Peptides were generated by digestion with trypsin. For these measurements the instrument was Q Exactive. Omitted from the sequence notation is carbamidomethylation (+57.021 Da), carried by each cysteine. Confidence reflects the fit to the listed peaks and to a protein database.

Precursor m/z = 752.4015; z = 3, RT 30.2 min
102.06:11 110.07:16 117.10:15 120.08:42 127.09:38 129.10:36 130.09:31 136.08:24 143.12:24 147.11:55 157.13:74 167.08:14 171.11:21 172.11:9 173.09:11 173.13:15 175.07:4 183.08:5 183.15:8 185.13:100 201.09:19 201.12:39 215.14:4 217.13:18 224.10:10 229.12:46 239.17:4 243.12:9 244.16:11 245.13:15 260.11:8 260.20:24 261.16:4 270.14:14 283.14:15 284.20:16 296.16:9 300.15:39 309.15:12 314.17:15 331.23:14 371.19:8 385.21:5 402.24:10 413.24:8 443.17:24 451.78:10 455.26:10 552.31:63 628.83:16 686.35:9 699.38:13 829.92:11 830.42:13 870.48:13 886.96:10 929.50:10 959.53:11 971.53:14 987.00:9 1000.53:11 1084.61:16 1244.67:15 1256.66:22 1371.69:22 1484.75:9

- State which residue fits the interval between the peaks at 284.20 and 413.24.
  The peaks are 129.04 apart, matching glutamate (E) with residue mass 129.04.

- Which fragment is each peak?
  147.11 (y(1) +K) | 260.20 (y(2) +L) | 331.23 (y(3) +A) | 870.48 (y(7)) | 971.53 (y(8) +T) | 1084.61 (y(9) +L) | 1256.66 (y(11) +GD) | 628.83 (y(11)++) | 1371.69 (y(12) +D) | 686.35 (y(12)++) | 829.92 (y(15)++ +SSL) | 185.13 (b(2) +LA) | 284.20 (b(3) +V) | 413.24 (b(4) +E) | 129.10 (y(1)-H2O) | 130.09 (y(1)-NH3) | 157.13 (a(2)) | 296.16 (int EAL-H2O) | 300.15 (int AVE) | 314.17 (int EAL) | 371.19 (int AVEA) | 102.06 (immonium E) | 136.08 (immonium Y) | 830.42 (y(15)++ iso1)

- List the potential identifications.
  LAVEALSSLDGDLTGRYYALK [99%]

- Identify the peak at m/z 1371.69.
  What appears at m/z 1371.69 is y(12), namely the last 12 residues (DGDLTGRYYALK), charge 1+.

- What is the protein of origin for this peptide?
  Creatine kinase B-type (CKB, A0A9L0S9S1), residues 239 to 259.

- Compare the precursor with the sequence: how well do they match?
  From the calculated m/z, 752.4021, an error of -0.8 ppm follows.

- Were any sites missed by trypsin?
  No cut occurred after R16, so the count is 1.